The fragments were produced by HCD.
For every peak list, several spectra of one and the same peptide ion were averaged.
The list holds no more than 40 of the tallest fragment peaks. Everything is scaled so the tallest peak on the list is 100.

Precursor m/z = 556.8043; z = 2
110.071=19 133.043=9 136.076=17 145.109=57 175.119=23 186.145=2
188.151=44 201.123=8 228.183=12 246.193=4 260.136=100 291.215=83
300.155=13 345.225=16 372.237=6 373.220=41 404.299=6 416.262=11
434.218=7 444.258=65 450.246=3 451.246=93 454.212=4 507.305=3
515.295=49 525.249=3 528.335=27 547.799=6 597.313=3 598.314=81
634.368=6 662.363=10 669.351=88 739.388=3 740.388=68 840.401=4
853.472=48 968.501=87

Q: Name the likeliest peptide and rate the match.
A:
* (itraq4)-DLAAFC(cam)K(itraq4) [almost certain]

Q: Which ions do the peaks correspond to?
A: 260.136 b1, 451.246 y2, 669.351 y4, 291.215 y1, 598.314 y3, 740.388 y5, 444.258 b3, 145.109 cleaved tag, 515.295 b4, 853.472 y6, 373.220 b2, 345.225 a2, 416.262 a3, 662.363 b5, 133.043 Imm-C(cam), 434.218 y2-NH3, 634.368 a5, 547.799 precursor-H2O++